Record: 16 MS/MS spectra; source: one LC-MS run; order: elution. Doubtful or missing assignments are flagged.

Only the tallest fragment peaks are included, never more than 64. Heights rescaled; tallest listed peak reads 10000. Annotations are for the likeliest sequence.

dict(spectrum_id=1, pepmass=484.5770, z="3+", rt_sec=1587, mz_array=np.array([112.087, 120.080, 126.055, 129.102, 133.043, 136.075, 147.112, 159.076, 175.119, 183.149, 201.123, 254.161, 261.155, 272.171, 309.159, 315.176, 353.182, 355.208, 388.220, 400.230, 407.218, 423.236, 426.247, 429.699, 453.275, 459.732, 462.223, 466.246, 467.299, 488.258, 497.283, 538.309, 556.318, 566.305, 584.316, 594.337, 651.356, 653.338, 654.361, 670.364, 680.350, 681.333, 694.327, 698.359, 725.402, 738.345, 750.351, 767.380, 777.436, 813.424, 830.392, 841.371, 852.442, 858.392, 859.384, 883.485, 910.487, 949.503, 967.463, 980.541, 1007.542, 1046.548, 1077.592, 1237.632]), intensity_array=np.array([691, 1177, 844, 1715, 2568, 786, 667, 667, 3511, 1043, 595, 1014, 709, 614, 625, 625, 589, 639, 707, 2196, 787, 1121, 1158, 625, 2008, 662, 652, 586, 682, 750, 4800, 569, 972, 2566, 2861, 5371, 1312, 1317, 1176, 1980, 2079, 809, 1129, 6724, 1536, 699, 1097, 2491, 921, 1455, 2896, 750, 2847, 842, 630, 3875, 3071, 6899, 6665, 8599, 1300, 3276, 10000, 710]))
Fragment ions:
698.359 → b7
594.337 → y6
497.283 → y5
830.392 → a8
584.316 → b6
133.043 → Imm-C(cam)
566.305 → b6-H2O
400.230 → y4
680.350 → b7-H2O
670.364 → a7
426.247 → b4
254.161 → b2
556.318 → a6
858.392 → b8
681.333 → b7-NH3
841.371 → b8-NH3
112.087 → Imm-R-NH3
355.208 → b3
429.699 → b8++
466.246 → b5-NH3
Top candidate: RPTAGTNC[+57.0215]PPPGGR[+14.0157], probability 35%

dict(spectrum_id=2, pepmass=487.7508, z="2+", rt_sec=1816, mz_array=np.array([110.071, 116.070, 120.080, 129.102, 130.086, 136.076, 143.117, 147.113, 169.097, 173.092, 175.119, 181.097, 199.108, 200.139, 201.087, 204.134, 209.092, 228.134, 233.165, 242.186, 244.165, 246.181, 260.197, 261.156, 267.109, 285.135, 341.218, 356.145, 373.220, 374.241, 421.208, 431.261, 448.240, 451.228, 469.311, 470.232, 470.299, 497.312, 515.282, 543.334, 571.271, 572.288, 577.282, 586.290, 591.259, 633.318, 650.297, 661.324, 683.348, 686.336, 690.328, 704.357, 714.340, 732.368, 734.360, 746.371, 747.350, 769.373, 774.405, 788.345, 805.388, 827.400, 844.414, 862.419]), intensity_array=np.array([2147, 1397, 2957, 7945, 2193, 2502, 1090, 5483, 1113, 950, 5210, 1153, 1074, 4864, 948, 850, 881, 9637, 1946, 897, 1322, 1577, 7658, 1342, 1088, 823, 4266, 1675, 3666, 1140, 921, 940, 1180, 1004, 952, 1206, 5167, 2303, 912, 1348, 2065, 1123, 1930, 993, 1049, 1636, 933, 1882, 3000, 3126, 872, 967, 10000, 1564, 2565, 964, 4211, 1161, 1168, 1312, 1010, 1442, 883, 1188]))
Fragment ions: -
Top candidate: no peptide assigned

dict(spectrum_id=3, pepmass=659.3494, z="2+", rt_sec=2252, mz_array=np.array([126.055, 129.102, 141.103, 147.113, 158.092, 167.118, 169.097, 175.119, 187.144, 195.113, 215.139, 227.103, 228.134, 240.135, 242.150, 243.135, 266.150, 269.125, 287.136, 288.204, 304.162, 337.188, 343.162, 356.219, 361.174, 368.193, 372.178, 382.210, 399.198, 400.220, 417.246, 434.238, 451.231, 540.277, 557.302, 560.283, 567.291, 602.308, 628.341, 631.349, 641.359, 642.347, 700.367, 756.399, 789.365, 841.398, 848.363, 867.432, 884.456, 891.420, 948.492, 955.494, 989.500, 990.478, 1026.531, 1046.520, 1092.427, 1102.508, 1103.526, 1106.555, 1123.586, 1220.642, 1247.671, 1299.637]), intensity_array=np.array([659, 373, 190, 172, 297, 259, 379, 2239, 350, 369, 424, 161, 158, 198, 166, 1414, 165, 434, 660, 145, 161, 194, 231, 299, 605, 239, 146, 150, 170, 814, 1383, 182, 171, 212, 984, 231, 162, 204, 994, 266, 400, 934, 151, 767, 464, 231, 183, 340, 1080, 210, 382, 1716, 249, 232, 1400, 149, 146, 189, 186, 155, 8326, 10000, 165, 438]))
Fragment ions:
1220.642 → y12
1123.586 → y11
175.119 → y1
955.494 → y9
1026.531 → y10
884.456 → y8
628.341 → y6
557.302 → y5
756.399 → y7
287.136 → y2-NH3
169.097 → internal PA
195.113 → b2
867.432 → y8-NH3
158.092 → y1-NH3
167.118 → a2
368.193 → internal PAAQ
540.277 → y5-NH3
602.308 → y12-NH3++
240.135 → internal PAA
337.188 → internal PPAA
141.103 → internal PA-CO
434.238 → b5
399.198 → internal AAQQ
266.150 → internal PPA
567.291 → internal PAAQQA
304.162 → y2
1106.555 → y11-NH3
Top candidate: PPPAAQQAPVGER, probability 99%
Bonds covered: 10 of 12
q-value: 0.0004
Protein: Uncharacterized protein (g.33576, A0A1B6GL70)

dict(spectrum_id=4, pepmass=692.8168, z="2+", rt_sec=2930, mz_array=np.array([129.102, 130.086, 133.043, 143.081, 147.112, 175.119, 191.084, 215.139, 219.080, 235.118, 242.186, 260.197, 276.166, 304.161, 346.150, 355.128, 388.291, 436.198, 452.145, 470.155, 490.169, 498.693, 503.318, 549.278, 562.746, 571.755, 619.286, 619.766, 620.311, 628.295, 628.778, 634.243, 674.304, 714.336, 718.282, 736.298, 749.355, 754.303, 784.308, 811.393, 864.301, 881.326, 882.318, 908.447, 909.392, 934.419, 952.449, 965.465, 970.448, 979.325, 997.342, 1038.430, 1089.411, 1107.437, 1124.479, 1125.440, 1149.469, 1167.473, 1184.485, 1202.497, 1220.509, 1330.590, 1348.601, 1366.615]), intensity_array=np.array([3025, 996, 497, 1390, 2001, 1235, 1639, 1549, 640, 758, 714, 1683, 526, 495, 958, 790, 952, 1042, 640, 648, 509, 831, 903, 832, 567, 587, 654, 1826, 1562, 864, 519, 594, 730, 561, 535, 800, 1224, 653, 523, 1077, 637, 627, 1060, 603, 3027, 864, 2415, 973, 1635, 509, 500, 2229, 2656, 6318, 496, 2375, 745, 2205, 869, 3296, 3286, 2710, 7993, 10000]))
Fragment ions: -
Top candidate: no reliable match

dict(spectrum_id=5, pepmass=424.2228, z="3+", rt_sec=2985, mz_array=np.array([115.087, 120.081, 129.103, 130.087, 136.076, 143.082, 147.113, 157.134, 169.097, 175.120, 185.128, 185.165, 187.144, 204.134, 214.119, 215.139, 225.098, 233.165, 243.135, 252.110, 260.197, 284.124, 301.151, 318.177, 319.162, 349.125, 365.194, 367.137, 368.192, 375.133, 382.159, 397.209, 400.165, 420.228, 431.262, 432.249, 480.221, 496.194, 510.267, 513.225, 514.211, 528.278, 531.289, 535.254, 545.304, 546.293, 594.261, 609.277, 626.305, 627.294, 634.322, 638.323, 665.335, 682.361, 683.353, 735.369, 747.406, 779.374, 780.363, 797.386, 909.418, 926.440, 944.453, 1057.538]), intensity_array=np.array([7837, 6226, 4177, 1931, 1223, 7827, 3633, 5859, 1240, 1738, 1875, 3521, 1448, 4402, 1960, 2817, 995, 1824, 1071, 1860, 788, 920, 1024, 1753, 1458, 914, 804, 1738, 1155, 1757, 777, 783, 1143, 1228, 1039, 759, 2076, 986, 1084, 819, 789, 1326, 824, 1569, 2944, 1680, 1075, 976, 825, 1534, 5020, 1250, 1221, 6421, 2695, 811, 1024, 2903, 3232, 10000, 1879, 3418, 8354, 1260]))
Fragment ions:
797.386 → y7
944.453 → y8
115.087 → a2
143.082 → b2
682.361 → y6
120.081 → Imm-F
157.134 → internal AL-CO
204.134 → y2
129.103 → y1-H2O
147.113 → y1
780.363 → y7-NH3
545.304 → y5
480.221 → internal N[+0.9840]HNI
214.119 → b3
130.087 → y1-NH3
185.128 → internal AL
252.110 → internal HN
318.177 → y3
367.137 → internal N[+0.9840]HN
528.278 → y5-NH3
1057.538 → y9
665.335 → y6-NH3
400.165 → internal FN[+0.9840]H
431.262 → y4
301.151 → y3-NH3
365.194 → internal HNI
Top candidate: AAALFN[+0.9840]HNINGK, probability 50%; or AAALFNHN[+0.9840]INGK, probability 25%; or AAALFNHNIN[+0.9840]GK, probability 20%
The doubt is over which residue is modified.
Protein: Cytosol aminopeptidase (g.25466, A0A1B6F785)

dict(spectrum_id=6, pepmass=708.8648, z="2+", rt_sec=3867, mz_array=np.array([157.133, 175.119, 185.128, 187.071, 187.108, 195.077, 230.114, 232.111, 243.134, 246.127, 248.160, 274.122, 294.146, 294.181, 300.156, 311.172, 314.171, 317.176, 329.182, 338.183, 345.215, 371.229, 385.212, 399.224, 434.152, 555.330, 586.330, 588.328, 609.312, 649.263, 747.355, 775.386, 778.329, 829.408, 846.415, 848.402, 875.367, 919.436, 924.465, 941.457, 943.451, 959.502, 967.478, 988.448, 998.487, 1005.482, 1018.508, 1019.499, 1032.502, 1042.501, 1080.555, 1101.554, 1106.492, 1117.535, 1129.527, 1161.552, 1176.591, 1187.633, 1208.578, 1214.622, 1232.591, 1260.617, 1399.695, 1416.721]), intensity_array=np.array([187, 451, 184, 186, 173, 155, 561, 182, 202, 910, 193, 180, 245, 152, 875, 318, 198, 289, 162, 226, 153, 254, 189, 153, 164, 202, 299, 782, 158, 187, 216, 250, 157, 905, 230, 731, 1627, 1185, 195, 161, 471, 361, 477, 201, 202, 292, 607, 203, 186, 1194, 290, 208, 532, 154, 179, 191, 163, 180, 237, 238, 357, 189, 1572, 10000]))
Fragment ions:
1416.721 → p
829.408 → b7
588.328 → y5
230.114 → b2
959.502 → y8
311.172 → b3-H2O
846.415 → y7
1187.633 → y10
329.182 → b3
Top candidate: TQVQ[+0.9840]LEEDINVK, probability 30%

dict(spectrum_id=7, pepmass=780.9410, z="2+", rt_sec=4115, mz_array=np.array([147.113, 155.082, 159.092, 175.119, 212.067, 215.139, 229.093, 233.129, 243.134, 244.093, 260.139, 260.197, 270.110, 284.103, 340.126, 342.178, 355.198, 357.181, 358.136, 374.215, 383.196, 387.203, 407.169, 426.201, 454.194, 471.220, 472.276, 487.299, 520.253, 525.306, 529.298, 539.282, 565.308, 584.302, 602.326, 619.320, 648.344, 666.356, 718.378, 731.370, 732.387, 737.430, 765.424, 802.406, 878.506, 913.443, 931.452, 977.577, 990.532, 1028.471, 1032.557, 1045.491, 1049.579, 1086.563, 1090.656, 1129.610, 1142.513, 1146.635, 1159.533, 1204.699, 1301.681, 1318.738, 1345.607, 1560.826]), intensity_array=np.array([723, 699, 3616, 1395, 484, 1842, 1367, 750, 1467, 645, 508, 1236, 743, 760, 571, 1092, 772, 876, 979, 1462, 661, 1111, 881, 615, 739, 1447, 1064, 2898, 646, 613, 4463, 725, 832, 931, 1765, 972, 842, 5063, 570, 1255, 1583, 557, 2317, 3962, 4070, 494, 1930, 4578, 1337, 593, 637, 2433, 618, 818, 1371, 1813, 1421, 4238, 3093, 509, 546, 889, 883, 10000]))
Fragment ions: -
Top candidate: not identified

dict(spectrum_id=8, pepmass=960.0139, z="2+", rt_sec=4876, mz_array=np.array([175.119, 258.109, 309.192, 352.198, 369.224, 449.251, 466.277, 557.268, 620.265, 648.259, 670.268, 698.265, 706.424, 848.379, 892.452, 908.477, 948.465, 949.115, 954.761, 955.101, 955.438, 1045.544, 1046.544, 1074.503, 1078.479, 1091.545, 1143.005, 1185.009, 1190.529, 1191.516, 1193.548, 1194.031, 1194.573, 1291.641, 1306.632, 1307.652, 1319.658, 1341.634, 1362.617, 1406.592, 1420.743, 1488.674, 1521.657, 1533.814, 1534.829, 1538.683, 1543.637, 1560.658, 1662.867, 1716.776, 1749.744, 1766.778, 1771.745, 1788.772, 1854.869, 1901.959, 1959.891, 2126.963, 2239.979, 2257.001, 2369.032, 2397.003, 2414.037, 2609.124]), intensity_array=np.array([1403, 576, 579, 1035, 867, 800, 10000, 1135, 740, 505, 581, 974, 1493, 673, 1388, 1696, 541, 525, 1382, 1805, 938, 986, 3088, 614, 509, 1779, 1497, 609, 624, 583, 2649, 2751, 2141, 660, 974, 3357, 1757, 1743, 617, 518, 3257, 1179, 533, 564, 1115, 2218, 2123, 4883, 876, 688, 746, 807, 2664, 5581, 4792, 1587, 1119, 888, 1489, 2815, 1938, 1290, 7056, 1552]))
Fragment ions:
1046.544 → y9 M+1
1194.573 → b10-H2O
908.477 → y8
706.424 → y6
175.119 → y1
1045.544 → y9
1306.632 → y11
Top candidate: KQEILNFHSDVFSVVR via the M+1 peak, probability 45%; or KQEILN[+0.9840]FHSDVFSVVR, probability 25%
The 1 Da shift has two readings: isotope or deamidation.

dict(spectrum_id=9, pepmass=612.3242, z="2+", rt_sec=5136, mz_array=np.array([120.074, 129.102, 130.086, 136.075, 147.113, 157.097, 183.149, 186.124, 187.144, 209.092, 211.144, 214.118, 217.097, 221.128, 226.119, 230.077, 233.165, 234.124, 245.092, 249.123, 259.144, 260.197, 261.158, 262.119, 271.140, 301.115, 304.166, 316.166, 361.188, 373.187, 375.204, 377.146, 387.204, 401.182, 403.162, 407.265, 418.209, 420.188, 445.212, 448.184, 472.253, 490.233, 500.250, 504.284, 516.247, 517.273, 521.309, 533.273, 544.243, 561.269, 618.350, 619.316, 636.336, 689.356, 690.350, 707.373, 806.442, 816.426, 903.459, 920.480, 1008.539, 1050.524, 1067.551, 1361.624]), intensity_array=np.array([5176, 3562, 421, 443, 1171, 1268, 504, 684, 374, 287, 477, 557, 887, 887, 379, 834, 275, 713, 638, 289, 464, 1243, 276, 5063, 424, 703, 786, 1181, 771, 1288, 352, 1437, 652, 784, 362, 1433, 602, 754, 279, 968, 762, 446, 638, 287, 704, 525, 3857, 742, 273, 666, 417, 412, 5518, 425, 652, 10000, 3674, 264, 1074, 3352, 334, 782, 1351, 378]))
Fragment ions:
707.373 → y6
636.336 → y5
262.119 → internal FN
521.309 → y4
806.442 → y7
129.102 → a2
920.480 → y8
377.146 → internal N[+0.9840]NF
407.265 → y3
1067.551 → y9
157.097 → b2
260.197 → y2
147.113 → y1
903.459 → y8-NH3
448.184 → internal AN[+0.9840]NF
230.077 → internal N[+0.9840]N
304.166 → b3
401.182 → b4-NH3
1050.524 → y9-NH3
361.188 → internal VFN
234.124 → internal FN-CO
301.115 → internal AN[+0.9840]N
186.124 → internal NV-CO
690.350 → y6-NH3
500.250 → b5-NH3
418.209 → b4
214.118 → internal NV
517.273 → b5
490.233 → internal N[+0.9840]NFL
130.086 → y1-NH3
619.316 → y5-NH3
375.204 → internal NFL
504.284 → y4-NH3
261.158 → internal FL
233.165 → internal FL-CO
Top candidate: GVFNVAN[+0.9840]NFLK, probability 95%
Bonds covered: 9 of 10
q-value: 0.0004
Protein: Glutamate dehydrogenase (g.30546, A0A1B6F7Z4)

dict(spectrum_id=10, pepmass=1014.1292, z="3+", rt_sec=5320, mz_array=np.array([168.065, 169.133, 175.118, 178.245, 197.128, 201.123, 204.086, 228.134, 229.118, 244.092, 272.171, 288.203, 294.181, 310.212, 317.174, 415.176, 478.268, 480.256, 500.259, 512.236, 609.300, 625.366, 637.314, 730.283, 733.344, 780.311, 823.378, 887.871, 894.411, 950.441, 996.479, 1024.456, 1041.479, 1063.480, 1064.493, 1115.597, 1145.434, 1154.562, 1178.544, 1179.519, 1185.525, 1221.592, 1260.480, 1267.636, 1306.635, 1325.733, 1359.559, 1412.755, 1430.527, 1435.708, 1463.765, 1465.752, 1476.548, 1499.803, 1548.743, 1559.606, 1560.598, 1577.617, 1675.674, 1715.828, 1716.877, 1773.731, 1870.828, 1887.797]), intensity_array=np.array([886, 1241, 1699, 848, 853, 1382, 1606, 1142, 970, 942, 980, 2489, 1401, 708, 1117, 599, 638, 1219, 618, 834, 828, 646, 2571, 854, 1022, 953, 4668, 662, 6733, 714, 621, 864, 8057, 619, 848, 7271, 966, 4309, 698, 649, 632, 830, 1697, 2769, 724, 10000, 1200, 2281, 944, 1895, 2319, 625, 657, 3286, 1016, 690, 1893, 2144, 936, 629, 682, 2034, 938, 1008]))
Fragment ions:
1041.479 → y9
894.411 → y8
823.378 → y7
1154.562 → y10
1267.636 → y11
637.314 → y5
1463.765 → y13
1577.617 → b14
1773.731 → b16
1560.598 → b14-NH3
175.118 → y1
1260.480 → b11
294.181 → internal PVP
201.123 → a2
169.133 → internal PV-CO
229.118 → b2
1024.456 → y9-NH3
197.128 → internal PV
512.236 → b5
310.212 → internal PVL
1559.606 → b14-H2O
1476.548 → b13
500.259 → y4
415.176 → b4
Top candidate: DLADPVPEPC[+57.0215]QSETPVLLFAGEHTSHR with a calcium ion in place of two protons (+37.947 Da); the site is not settled, probability 90%
Protein: Amine oxidase domain-containing protein (g.28406, A0A1B6GBZ3)

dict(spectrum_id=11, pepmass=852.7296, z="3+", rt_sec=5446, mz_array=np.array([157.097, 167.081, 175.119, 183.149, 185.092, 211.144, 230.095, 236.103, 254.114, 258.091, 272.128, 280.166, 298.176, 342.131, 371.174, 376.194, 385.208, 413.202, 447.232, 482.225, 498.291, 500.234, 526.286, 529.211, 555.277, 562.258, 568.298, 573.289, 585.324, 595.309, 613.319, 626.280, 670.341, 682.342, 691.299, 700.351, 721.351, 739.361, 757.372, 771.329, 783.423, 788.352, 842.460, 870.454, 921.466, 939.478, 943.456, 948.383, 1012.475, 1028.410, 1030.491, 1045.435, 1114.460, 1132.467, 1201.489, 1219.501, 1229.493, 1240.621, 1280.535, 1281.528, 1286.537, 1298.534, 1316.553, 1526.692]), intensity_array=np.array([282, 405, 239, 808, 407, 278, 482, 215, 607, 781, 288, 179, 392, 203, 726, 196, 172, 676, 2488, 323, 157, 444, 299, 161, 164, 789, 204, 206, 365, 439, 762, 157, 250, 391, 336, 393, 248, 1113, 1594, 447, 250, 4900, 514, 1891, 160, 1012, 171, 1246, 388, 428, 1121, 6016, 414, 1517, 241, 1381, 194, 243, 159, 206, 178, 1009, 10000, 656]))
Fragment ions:
1316.553 → y12
1045.435 → y9
788.352 → y7
447.232 → y4
870.454 → b9
757.372 → b8
1132.467 → y10
1219.501 → y11
948.383 → y8
1030.491 → b10
739.361 → b8-H2O
1298.534 → y12-H2O
183.149 → internal PL-CO
562.258 → y5
258.091 → internal C[+57.0215]P
613.319 → b6
371.174 → internal IC[+57.0215]P
413.202 → internal PLSD
1526.692 → y14
842.460 → a9
230.095 → internal C[+57.0215]P-CO
771.329 → y7-NH3
500.234 → b5
595.309 → b6-H2O
1028.410 → y9-NH3
1114.460 → y10-H2O
185.092 → b2
167.081 → b2-H2O
700.351 → b7
298.176 → b3
682.342 → b7-H2O
1012.475 → b10-H2O
585.324 → a6
691.299 → y6
482.225 → b5-H2O
526.286 → internal PLSDL
157.097 → a2
211.144 → internal PL
1240.621 → b12
1201.489 → y11-H2O
175.119 → y1
342.131 → internal PED
376.194 → y3
280.166 → b3-H2O
385.208 → b4
529.211 → internal PSSPC[+57.0215]
Top candidate: SPLSDLSGIC[+57.0215]PLPSSPC[+57.0215]PEDASNR, probability 75%

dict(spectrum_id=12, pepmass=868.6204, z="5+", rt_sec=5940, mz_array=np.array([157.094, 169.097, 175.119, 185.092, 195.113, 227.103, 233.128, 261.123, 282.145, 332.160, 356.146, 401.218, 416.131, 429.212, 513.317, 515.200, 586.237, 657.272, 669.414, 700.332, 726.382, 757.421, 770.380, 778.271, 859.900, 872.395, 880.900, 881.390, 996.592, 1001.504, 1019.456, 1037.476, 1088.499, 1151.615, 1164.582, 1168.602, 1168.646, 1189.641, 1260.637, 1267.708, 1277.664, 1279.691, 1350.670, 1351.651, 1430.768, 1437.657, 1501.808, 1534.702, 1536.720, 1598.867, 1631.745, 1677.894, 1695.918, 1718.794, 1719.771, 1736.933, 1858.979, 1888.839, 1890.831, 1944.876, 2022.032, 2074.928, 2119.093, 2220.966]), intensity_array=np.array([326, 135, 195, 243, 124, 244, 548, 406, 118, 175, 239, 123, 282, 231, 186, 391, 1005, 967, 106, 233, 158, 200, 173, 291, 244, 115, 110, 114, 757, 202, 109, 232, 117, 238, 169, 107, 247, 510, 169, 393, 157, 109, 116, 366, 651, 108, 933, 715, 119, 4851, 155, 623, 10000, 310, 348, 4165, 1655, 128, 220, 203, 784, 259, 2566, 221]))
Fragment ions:
1695.918 → y16
1598.867 → y15
1501.808 → y14
996.592 → y9
1430.768 → y13
1677.894 → y16-H2O
233.128 → internal PY-CO
261.123 → internal PY
1267.708 → y12
157.094 → a2
1718.794 → b15
778.271 → internal PFEEC[+57.0215]D
1168.646 → y11
227.103 → internal PE
859.900 → b15++
185.092 → b2
356.146 → internal PEE
1151.615 → y11-NH3
1037.476 → b18++
429.212 → internal PPAY
2220.966 → b19
1944.876 → b17
1001.504 → y18-NH3++
175.119 → y1
513.317 → y5
332.160 → internal PAY
726.382 → b7
169.097 → internal PA
195.113 → internal PP
282.145 → b3
1168.602 → b11-NH3
669.414 → y6
Top candidate: SPPPAYISKPFEEC[+57.0215]DPEEFPYC[+57.0215]PPAYVGDVVERPGIAR via the M+3 peak, probability 90%
Bonds covered: 17 of 37

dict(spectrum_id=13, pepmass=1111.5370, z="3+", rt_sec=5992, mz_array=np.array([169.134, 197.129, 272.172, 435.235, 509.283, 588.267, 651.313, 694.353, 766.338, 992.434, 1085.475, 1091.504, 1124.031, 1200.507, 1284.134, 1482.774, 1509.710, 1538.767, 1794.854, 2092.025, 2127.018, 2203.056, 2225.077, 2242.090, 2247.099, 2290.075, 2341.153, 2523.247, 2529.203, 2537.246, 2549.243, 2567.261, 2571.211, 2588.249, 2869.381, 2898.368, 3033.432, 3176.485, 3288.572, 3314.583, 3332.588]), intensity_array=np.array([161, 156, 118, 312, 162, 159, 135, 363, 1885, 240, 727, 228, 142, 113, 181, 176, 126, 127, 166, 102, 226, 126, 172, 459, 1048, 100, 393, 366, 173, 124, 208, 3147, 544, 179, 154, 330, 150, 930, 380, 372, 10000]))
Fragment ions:
3332.588 → p
2567.261 → y23
766.338 → b7
3176.485 → y28
1085.475 → y9
2242.090 → y20
2341.153 → y21
2898.368 → b27
435.235 → y3
992.434 → b9
1091.504 → b10
2127.018 → y19-H2O
2549.243 → y23-H2O
1284.134 → y23++
2225.077 → y20-NH3
1794.854 → y16
169.134 → internal VP-CO
197.129 → internal VP
651.313 → b6
1538.767 → b14
1509.710 → y13
2537.246 → b24
272.172 → y2
1200.507 → y10
Top candidate: GVPVFEDPEVPPPRPTSPVLDMASMTEYPR with a sodium ion in place of a proton (+21.982 Da) (unlocalised), probability 40%

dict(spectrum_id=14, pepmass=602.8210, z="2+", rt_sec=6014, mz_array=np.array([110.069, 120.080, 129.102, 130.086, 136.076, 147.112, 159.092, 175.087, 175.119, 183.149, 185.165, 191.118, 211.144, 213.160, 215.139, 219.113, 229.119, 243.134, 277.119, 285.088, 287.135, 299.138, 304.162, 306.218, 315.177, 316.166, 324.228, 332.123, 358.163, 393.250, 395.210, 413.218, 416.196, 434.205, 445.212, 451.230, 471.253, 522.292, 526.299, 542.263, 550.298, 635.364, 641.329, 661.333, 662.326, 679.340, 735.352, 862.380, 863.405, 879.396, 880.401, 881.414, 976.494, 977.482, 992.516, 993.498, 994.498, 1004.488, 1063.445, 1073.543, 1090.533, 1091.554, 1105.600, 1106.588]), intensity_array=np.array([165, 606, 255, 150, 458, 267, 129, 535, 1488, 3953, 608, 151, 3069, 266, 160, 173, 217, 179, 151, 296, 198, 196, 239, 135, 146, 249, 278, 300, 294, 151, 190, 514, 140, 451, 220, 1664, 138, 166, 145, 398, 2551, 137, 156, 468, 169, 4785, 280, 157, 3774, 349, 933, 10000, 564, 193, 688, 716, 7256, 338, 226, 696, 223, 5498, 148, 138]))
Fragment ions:
881.414 → y6
994.498 → y7
1091.554 → y8
679.340 → y5
183.149 → a2
863.405 → y6-H2O
211.144 → b2
550.298 → y4
451.230 → y3
175.119 → y1
1073.543 → y8-H2O
120.080 → Imm-F
976.494 → y7-H2O
413.218 → internal PLW[+15.9949]
661.333 → y5-H2O
434.205 → y3-NH3
542.263 → internal PLW[+15.9949]E
332.123 → internal W[+15.9949]E
324.228 → b3
316.166 → internal LW[+15.9949]
304.162 → y2
229.119 → internal EV
287.135 → y2-NH3
977.482 → y7-NH3
641.329 → internal PLW[+15.9949]EV
277.119 → internal FE
526.299 → b4
306.218 → b3-H2O
159.092 → Imm-W
Top candidate: LPLW[+15.9949]EVFER, probability 90%
Bonds covered: 8 of 8
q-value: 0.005
Protein: Cytosol aminopeptidase domain-containing protein (g.36720, A0A1B6EUW7)

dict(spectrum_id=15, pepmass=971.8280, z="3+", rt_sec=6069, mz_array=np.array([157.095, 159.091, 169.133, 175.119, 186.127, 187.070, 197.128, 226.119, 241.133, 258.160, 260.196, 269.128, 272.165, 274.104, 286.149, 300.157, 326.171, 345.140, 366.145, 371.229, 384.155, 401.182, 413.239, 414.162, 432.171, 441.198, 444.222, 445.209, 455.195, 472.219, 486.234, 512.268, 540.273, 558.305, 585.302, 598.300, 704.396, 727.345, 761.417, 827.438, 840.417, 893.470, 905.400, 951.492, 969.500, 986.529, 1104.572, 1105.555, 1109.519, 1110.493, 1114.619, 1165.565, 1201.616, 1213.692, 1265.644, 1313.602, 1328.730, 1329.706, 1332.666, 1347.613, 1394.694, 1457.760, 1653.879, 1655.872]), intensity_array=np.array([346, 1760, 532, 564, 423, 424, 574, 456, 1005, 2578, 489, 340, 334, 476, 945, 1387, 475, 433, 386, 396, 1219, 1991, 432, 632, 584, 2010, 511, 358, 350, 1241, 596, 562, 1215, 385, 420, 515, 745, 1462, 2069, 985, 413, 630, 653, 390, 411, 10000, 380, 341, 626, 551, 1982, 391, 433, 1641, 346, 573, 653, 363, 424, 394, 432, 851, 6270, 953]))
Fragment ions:
986.529 → y9
1653.879 → y15
258.160 → a2
761.417 → y7
441.198 → internal PVED
401.182 → b3
1114.619 → y10
159.091 → Imm-W
1213.692 → y11
300.157 → internal DAI
472.219 → b4
827.438 → y15++
1457.760 → y13
704.396 → y6
1328.730 → y12
197.128 → internal PV
169.133 → internal PV-CO
598.300 → internal PQGPAF
444.222 → a4
260.196 → y2
274.104 → internal SAD
326.171 → internal PVE
226.119 → internal PQ
345.140 → internal SADA
413.239 → internal DAIL
187.070 → internal DA
585.302 → b5
969.500 → y9-NH3
371.229 → y3-H2O
445.209 → internal PAFE
Top candidate: WVDAILSSADAMPVEDVKPQGPAFEIK, probability 90%
Bonds covered: 12 of 26
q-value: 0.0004

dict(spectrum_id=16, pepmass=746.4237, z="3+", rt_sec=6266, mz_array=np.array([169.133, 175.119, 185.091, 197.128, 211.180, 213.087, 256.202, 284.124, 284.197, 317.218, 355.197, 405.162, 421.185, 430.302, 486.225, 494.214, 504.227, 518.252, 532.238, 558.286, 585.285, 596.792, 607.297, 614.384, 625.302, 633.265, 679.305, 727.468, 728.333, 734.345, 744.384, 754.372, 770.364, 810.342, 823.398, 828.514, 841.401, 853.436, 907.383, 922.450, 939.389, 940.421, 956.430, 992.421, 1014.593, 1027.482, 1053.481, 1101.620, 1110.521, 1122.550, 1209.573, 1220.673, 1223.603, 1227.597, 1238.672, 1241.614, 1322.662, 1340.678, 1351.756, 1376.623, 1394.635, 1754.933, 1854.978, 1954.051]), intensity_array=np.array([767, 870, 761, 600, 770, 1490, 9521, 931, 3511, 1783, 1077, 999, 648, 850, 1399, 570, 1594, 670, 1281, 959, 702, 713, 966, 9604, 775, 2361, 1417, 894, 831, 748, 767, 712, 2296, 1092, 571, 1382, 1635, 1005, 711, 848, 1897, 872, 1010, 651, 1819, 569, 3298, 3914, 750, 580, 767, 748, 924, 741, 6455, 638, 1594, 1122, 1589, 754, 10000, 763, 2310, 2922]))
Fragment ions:
614.384 → y6
256.202 → a2
1238.672 → y11
1101.620 → y10
284.197 → b2
1954.051 → y18
1854.978 → y17
1014.593 → y9
317.218 → y3
1351.756 → y12
828.514 → y8
355.197 → internal PSIG
405.162 → internal TSTD
727.468 → y7
430.302 → y4
185.091 → internal PS
1220.673 → y11-H2O
Top candidate: [+57.0215]-ILVTSTDVIHSWTIPSIGIK, probability 65%

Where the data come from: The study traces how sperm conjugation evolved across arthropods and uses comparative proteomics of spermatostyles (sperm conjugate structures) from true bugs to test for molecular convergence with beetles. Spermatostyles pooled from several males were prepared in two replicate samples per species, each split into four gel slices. Sample details: organism: Cuerna striata; material: spermatostyles (pooled from several males); extract: SDS-PAGE gel slice, in-gel tryptic digest; fraction: gel slice 2. Proteolysis was carried out with trypsin. The instrument was Orbitrap Fusion Lumos.